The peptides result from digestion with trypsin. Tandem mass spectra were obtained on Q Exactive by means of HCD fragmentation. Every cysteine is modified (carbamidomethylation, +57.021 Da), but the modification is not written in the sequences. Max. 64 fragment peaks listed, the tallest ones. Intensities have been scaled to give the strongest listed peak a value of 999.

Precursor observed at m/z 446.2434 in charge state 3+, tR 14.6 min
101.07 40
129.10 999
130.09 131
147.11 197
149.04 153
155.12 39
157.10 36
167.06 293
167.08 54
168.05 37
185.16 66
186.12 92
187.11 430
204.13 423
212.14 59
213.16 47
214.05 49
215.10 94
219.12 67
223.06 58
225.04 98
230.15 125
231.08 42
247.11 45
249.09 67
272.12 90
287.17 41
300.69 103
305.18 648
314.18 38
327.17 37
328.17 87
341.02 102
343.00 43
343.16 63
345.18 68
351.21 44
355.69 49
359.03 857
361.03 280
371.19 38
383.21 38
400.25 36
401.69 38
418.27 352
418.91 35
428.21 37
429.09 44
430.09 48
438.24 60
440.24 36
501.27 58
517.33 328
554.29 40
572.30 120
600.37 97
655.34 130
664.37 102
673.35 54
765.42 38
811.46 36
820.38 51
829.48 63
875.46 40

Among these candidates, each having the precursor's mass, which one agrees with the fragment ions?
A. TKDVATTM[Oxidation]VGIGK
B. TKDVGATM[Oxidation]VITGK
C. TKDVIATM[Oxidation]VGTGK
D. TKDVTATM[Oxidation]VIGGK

Best fit: B
Tally of matched b and y ions: 5 for A, 15 for B, 6 for C and 5 for D.

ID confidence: 99%
Ions assigned:
y1-H2O 129.10
y1-NH3 130.09
y1 147.11
VG internal 157.10
VI-CO internal 185.16
y2-H2O 186.12
y2-NH3 187.11
y2 204.13
b2-H2O 212.14
VI internal 213.16
DV internal 215.10
M[Oxidation]V-CO internal 219.12
b2 230.15
TM[Oxidation]-H2O internal 231.08
M[Oxidation]V internal 247.11
TM[Oxidation] internal 249.09
DVG internal 272.12
y3-H2O 287.17
y3 305.18
b3-H2O 327.17
b7-H2O^2 328.17
DVGA internal 343.16
b3 345.18
y7-CH4SO^2 351.21
y7^2 383.21
y4-H2O 400.25
b8-H2O^2 401.69
y4 418.27
y9-H2O^2 438.24
p-H2O^3 440.24
b5 501.27
y5 517.33
y11^2 554.29
b6 572.30
y6-CH4SO 600.37
b7-H2O 655.34
y6 664.37
b7 673.35
y7 765.42
b8 820.38
y9-CH4SO 829.48
y9-H2O 875.46